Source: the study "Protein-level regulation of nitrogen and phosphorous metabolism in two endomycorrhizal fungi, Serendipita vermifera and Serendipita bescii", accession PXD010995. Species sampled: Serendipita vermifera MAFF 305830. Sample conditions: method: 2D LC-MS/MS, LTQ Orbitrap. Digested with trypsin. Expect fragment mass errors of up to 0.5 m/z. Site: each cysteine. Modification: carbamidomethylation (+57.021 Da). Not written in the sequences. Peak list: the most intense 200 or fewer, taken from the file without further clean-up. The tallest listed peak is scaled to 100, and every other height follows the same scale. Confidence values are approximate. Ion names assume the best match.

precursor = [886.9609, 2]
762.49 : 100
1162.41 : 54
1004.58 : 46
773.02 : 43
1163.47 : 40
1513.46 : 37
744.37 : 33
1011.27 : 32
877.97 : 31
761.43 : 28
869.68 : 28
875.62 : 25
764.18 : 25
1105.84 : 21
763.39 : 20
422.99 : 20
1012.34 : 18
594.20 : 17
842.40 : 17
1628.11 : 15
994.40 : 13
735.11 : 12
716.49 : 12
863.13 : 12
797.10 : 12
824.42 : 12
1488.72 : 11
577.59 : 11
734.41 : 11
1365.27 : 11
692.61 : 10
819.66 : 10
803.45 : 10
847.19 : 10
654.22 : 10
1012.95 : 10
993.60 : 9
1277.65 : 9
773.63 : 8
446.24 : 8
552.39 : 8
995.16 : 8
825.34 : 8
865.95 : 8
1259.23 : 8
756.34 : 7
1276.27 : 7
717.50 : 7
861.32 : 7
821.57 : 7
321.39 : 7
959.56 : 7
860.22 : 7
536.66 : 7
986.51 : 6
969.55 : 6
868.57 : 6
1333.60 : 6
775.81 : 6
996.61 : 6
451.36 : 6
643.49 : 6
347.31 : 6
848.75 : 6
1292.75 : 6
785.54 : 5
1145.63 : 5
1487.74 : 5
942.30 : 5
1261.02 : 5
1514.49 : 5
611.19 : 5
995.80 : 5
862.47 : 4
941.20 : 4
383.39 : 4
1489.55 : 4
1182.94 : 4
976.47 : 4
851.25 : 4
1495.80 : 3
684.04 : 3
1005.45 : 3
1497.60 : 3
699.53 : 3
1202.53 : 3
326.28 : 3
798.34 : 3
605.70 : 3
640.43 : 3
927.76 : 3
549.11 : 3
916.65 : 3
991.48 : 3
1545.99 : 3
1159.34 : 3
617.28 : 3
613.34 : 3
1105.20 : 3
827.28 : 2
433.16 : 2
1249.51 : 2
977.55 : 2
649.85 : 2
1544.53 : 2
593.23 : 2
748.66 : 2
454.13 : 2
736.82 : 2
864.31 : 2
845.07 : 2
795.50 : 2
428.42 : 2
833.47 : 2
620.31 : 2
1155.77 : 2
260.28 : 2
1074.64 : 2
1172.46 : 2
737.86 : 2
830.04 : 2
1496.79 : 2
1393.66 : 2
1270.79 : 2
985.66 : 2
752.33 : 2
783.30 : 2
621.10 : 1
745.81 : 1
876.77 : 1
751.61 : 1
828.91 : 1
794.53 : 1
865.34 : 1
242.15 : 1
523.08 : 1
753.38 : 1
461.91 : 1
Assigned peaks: 422.99: y3, 593.23: b6-18, 594.20: b6-17, 611.19: b6, 744.37: y6-18 or y13^2+, 762.49: y6, 763.39: y6 M+1, 773.02: y14^2+, 875.62: y7, 876.77: y7 M+1, 877.97: precursor-18^2+, 986.51: y8-18, 994.40: b10-17, 1004.58: y8, 1005.45: y8 M+1, 1011.27: b10, 1012.34: b10 M+1, 1162.41: y10, 1163.47: y10 M+1, 1277.65: y11, 1333.60: b13-17, 1487.74: y13, 1513.46: b14, 1514.49: b14 M+1
Call: NNGPLDGTEIPQ[Deamidated]LYLK
Est. probability: 95%
Modified residues: deamidation on Q12; Elemental formula: C79H125N19O27; Theoretical neutral mass: 1771.8992 Da; Precursor mass error: +4.5 ppm; Matched intensity: 47%; Bonds covered: 9 of 15; Taxon: Serendipita vermifera; Precursor neutral mass: 1771.907 Da; Stretches of unproven order: P4-L5, G7-T8, P11-L13, L15-K16